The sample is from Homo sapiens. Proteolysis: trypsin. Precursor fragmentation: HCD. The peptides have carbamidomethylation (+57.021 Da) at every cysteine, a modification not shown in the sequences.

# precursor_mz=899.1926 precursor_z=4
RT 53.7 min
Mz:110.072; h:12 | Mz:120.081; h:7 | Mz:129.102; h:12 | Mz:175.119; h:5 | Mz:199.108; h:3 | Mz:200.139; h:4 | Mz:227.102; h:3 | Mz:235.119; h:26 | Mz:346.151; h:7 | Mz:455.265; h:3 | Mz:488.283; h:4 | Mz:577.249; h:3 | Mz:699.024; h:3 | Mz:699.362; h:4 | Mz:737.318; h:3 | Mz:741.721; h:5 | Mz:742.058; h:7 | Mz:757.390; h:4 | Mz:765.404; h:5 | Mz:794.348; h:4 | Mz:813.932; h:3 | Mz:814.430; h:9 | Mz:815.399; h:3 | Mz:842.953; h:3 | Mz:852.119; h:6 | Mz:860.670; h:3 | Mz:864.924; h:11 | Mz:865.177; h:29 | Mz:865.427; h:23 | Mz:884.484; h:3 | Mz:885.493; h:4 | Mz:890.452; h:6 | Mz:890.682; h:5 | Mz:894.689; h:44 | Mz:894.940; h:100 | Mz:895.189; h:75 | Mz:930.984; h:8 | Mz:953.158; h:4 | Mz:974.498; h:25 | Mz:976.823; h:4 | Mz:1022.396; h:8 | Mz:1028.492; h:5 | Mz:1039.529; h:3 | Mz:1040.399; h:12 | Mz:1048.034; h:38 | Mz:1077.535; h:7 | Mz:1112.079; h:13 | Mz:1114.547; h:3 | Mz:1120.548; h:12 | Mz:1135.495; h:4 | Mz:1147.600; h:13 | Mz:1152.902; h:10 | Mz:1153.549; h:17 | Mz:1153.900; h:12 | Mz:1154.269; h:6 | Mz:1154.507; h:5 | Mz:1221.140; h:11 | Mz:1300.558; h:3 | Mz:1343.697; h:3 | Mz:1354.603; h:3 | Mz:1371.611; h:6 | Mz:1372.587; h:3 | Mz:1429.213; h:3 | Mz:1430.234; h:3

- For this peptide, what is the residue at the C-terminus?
  Residue: arginine (R).

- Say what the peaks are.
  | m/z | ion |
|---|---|
| 175.119 | y1 +R |
| 488.283 | y4 +ALE |
| 1028.492 | y9 |
| 757.390 | y13^2 |
| 813.932 | y14^2 +I |
| 930.984 | y16^2 +AY |
| 974.498 | y17^2 +S |
| 1048.034 | y18^2 +F |
| 699.024 | y18^3 |
| 1112.079 | y19^2 +K |
| 741.721 | y19^3 |
| 1147.600 | y20^2 +A |
| 765.404 | y20^3 |
| 1221.140 | y21^2 +F |
| 814.430 | y21^3 |
| 852.119 | y22^3 +I |
| 890.452 | y23^3 +D |
| 1429.213 | y25^2 +GM |
| 953.158 | y25^3 |
| 976.823 | y26^3 +A |
| 1077.535 | y29^3 +SNT |
| 1120.548 | y30^3 +E |
| 1152.902 | y31^3 +P |
| 864.924 | y31^4 |
| 235.119 | b2 +HP |
| 737.318 | b7 |
| 794.348 | b8 +G |
| 1040.399 | b10 +MD |
| 577.249 | b11^2 +I |
| 1300.558 | b12 +F |
| 1371.611 | b13 +A |
| 1039.529 | y18-NH3^2 |
| 346.151 | b3-H2O |
| 1022.396 | b10-H2O |
| 1135.495 | b11-H2O |
| 1153.549 | b21-NH3^2 |
| 894.689 | precursor-H2O^4 |
| 894.940 | precursor-NH3^4 |
| 199.108 | int(PE-CO) |
| 200.139 | int(AK) |
| 227.102 | int(PE) |
| 110.072 | H immonium |
| 120.081 | F immonium |
| 699.362 | y18^3 isotope |
| 742.058 | y19^3 isotope |
| 865.177 | y31^4 isotope |
| 865.427 | y31^4 2nd isotope |
| 895.189 | precursor-NH3^4 isotope |

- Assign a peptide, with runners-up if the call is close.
  HPESNTAGMDIFAKFSAYIKNSRPEANEALER, 99%